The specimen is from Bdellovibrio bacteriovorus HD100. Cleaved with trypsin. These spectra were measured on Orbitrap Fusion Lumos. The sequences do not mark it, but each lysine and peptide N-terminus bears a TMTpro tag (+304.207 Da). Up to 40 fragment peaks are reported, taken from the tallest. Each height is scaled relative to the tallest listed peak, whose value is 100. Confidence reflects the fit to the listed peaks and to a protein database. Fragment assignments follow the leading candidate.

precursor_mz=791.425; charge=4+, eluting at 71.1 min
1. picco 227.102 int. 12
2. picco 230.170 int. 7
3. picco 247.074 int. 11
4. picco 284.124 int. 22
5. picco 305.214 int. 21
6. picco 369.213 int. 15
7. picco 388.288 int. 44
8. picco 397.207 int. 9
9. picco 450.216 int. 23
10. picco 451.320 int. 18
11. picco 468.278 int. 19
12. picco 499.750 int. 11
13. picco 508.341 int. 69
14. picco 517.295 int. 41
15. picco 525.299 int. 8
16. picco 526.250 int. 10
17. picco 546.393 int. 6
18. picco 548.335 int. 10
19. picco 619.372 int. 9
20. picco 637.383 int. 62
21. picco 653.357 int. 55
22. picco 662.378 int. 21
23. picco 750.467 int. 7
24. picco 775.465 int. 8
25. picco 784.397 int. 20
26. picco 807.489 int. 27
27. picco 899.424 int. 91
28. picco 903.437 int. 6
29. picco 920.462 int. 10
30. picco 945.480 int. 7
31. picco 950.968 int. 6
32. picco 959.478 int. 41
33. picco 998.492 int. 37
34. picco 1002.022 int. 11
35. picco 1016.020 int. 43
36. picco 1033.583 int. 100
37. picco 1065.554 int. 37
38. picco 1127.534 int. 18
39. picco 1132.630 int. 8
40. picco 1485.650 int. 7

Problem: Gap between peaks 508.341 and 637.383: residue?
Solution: The difference is 129.042, which corresponds to glutamate (E), residue mass 129.043.

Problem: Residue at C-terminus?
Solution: K, that is, lysine.

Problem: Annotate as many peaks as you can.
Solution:
451.320 y1 +K
508.341 y2 +G
637.383 y3 +E
750.467 y4 +I
807.489 y5 +G
1033.583 y7 +PE
517.295 y7++
1132.630 y15++
468.278 b1 +Y
525.299 b2 +G
653.357 b3 +Q
784.397 b4 +M
899.424 b5 +D
998.492 b6 +V
1127.534 b7 +E
1485.650 b10 +END
959.478 b11++ +K
1016.020 b12++ +L
1065.554 b13++ +V
619.372 y3-H2O
950.968 b11-NH3++
227.102 internal PE
247.074 internal MD
284.124 internal PEG
397.207 internal PEGI
526.250 internal PEGIE
546.393 internal KL
548.335 internal DK
662.378 internal NDK
775.465 internal NDKL
305.214 intact tag

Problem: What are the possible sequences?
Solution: YGQMDVEENDKLVPEGIEGK, probability 0.99

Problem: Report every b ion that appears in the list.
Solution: b1, b2, b3, b4, b5, b6, b7, b10, b11, b12 and b13.

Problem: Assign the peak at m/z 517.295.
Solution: The ion observed at m/z 517.295 is y7++. It represents the last 7 residues (PEGIEGK), charge 2+.

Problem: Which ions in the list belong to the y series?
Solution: y1, y2, y3, y4, y5, y7 and y15.

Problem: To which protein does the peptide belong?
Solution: Inosine-5'-monophosphate dehydrogenase (guaB, Q6MLD1), residues 400 to 419.